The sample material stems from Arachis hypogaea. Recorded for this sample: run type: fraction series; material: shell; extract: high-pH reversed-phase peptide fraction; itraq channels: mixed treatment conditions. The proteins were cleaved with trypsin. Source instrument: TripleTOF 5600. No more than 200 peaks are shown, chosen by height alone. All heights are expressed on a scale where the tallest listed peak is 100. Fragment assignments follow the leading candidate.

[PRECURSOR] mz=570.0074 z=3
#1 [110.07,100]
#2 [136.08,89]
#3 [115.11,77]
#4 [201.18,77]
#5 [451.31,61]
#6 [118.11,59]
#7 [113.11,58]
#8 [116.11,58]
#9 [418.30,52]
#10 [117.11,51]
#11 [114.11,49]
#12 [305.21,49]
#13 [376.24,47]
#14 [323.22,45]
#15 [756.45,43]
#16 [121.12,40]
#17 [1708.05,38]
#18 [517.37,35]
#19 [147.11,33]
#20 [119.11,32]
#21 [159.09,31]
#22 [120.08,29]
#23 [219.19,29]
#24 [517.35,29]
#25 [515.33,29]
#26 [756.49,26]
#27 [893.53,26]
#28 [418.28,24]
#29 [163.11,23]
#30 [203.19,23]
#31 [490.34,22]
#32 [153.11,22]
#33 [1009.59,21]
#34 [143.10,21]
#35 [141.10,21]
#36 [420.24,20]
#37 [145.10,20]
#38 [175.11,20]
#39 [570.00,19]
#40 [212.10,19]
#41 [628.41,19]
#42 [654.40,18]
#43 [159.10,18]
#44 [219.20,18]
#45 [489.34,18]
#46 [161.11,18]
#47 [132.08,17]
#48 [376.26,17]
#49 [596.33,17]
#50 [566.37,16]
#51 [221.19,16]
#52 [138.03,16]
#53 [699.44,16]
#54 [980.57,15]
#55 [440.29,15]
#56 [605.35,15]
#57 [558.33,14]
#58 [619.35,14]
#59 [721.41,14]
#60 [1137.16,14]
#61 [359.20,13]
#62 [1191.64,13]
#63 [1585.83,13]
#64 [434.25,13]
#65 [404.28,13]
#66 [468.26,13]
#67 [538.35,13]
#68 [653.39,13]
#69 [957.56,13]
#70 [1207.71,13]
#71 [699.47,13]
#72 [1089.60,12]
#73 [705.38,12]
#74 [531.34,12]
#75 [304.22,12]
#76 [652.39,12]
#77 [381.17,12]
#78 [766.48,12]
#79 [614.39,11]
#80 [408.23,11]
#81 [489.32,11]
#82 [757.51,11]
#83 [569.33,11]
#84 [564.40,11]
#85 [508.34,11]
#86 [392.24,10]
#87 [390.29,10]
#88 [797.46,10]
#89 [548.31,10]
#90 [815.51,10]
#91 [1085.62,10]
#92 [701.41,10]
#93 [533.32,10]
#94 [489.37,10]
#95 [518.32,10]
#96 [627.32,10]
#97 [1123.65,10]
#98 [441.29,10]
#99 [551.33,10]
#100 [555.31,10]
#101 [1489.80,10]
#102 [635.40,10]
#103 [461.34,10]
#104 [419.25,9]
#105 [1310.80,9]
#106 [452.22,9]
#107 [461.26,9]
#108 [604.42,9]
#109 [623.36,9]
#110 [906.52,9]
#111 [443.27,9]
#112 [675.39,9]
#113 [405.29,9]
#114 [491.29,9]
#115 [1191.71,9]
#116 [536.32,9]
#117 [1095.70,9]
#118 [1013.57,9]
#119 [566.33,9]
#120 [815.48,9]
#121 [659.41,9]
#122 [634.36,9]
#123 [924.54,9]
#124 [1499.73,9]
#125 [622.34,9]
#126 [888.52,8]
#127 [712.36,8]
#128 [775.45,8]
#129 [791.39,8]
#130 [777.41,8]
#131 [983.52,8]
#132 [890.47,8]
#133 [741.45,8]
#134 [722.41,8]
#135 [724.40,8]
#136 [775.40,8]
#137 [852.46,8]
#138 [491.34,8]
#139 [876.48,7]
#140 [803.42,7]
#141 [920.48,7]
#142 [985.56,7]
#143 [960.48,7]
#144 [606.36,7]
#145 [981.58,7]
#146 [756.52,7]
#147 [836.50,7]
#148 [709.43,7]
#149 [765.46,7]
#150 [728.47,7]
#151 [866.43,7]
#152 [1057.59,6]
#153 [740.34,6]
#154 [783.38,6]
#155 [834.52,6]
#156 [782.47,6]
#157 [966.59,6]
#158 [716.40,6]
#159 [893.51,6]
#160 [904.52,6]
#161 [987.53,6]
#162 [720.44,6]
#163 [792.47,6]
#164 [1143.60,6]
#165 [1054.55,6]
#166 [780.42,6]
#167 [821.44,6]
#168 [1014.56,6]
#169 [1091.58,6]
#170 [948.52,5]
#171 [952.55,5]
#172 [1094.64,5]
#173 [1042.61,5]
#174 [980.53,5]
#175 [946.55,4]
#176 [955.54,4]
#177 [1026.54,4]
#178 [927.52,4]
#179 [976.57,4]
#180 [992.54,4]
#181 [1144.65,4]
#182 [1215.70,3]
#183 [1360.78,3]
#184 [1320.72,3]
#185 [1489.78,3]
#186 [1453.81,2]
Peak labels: 515.33 = y5 | 628.41 = y6 +I | 699.44 = y7 +A | 756.49 = y8 +G | 893.53 = y9 +H | 980.57 = y10 +S | 1191.64 = y12 +PN | 596.33 = y12^2+ | 418.30 = b1 +(+304.21)-L | 517.37 = b2 +V | 728.47 = b4 +PN | 815.51 = b5 +S | 952.55 = b6 +H | 1009.59 = b7 +G | 468.26 = b6-17^2+ | 992.54 = b7-17 | 489.37 = a2 | 981.58 = a7 | 110.07 = imm(H) | 305.21 = tag ion | 113.11 = reporter | 114.11 = reporter | 115.11 = reporter | 116.11 = reporter | 117.11 = reporter | 118.11 = reporter | 119.11 = reporter | 121.12 = reporter
Peptide: (+304.21)-LVPNSHGAIGGLLR (high, 99%)
PTMs: an iTRAQ 8-plex tag on the N-terminus
Molecular formula: C69[13C]7H130N23[15N]O20
Share of listed intensity explained: 31%